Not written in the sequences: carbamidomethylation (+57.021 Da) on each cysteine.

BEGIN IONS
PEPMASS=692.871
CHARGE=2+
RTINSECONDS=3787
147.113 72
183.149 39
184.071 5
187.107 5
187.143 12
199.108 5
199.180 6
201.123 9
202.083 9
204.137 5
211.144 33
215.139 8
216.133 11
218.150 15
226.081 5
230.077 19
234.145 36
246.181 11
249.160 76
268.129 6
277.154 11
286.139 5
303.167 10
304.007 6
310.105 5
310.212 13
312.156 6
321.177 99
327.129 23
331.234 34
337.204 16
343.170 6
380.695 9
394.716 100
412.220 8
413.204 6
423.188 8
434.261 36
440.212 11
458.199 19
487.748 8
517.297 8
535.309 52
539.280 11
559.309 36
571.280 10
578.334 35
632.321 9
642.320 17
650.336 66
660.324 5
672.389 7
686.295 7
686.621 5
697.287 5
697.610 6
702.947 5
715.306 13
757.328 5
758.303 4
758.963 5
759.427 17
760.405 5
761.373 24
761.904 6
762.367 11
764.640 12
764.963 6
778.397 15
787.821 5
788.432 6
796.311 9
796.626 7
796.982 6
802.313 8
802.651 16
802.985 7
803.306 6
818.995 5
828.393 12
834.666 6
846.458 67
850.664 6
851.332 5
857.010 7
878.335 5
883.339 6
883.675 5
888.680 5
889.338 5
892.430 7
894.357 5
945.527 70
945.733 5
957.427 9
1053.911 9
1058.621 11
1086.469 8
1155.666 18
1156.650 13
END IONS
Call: NDPIVSSLPTDVK
Probability: 99%
Could also be: nothing close
Monoisotopic mass: 1383.7246 Da
Explained intensity: 29%
Protein's organism: Bos taurus
Identified fragments:
147.113: y1
945.527: y9
846.458: y8
559.309: y5
578.334: y11++
327.129: b3
230.077: b2
1155.666: y11
759.427: y7
310.212: int PIV
246.181: y2
1058.621: y10
440.212: b4
539.280: b5
202.083: a2
423.188: b4-NH3
412.220: a4
672.389: y6
413.204: int PTDV
310.105: b3-NH3

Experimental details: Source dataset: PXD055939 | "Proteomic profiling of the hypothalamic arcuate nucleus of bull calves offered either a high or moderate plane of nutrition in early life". organism=Bos taurus. Recorded for this sample: material: hypothalamic arcuate nucleus. The enzyme used for digestion was trypsin. For these measurements the instrument was Q Exactive HF and fragmentation was done by HCD.